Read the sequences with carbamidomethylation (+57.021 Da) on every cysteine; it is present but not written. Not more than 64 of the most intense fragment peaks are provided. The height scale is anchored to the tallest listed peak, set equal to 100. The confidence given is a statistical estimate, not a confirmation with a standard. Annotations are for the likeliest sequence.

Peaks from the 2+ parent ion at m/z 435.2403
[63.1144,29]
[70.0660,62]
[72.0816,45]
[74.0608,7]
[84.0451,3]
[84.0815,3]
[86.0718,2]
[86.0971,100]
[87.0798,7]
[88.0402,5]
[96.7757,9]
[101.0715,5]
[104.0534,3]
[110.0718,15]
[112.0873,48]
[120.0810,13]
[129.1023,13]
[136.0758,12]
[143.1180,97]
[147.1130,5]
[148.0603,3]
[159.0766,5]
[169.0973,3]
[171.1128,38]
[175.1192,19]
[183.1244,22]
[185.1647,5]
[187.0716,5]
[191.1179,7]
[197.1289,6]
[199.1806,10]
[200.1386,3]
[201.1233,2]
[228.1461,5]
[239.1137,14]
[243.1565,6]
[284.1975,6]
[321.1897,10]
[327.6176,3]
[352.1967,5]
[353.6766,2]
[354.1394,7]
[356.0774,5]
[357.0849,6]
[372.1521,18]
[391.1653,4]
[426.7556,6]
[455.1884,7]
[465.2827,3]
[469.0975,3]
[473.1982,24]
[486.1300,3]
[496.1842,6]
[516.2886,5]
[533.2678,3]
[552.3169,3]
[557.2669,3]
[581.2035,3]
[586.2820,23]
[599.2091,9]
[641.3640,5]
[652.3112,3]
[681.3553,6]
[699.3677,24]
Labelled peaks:
ion	m/z
L/I immonium	86.0971
a2	143.1180
V immonium	72.0816
b2	171.1128
y6	699.3677
y4	473.1982
y5	586.2820
y3	372.1521
H immonium	110.0718
internal TH	239.1137
T immonium	74.0608
y4-H2O	455.1884
y3-H2O	354.1394
y6-H2O	681.3553
b3	284.1975
internal LTH	352.1967
internal ILTH	465.2827
E-H2O immonium	84.0451
y1	148.0603
Putative peptide: AVILTHSE
Probability: 0.80
Next best: AVIITHSE - 0.15
Mass alone cannot separate the I and L versions.

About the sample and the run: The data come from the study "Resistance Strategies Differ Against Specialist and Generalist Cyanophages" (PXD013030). Sample details: organism: Synechococcus; treatment: cyanophage infection. Proteolysis: trypsin. Note that the data were acquired on Q Exactive with HCD fragmentation.